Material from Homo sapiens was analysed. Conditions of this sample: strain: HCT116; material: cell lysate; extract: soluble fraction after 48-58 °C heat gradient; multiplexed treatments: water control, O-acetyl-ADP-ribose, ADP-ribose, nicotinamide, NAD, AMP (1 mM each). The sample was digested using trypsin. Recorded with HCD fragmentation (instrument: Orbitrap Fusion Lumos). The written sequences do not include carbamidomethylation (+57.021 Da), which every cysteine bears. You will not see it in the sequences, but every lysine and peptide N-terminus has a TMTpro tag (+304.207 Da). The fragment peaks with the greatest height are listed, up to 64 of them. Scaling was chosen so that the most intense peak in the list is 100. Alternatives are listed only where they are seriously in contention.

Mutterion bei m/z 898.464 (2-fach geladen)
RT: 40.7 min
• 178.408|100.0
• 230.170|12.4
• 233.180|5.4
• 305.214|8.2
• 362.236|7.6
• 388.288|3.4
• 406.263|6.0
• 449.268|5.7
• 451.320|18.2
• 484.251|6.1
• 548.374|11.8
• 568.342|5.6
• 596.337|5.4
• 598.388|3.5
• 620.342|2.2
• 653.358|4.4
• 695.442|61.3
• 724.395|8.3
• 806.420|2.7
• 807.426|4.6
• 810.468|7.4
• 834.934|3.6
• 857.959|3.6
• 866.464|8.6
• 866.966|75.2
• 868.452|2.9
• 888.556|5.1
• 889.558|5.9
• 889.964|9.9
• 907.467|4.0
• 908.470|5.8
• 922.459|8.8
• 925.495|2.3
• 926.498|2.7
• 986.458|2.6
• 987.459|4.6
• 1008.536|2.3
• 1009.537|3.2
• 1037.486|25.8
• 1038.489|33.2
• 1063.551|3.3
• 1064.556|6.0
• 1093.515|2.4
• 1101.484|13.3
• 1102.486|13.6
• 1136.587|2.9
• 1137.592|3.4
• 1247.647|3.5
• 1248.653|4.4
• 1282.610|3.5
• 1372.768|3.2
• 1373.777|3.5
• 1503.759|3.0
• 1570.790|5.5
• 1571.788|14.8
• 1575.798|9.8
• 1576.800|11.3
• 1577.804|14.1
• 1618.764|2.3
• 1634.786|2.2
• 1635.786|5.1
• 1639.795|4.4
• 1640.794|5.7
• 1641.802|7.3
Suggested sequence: GSFGAM[Oxidation]DDPFK
Chance of being right: 99%
PTMs: oxidation on M6 | Elemental formula: C68[13C]14H124N14[15N]4O24S | Theoretical neutral mass: 1794.9108 Da | Bond coverage: 10 of 10 | Protein match: Epidermal growth factor receptor substrate 15-like 1 (EPS15L1, Q9UBC2) | Species: Homo sapiens
Identified fragments:
y1: 451.320
y2: 598.388
y3: 695.442
y4: 810.468
y5: 925.495
b1: 362.236
b2: 449.268
b3: 596.337
b4: 653.358
b5: 724.395
b7: 986.458
b8: 1101.484
y5-NH3: 908.470
y6-CH4SO: 1008.536
y8-CH4SO: 1136.587
b7-CH4SO: 922.459
b8-CH4SO: 1037.486
a3: 568.342
precursor-CH4SO 2+: 866.464
intact tag: 305.214
y5 isotope: 926.498
b8-CH4SO isotope: 1038.489
b8 isotope: 1102.486
y8-CH4SO isotope: 1137.592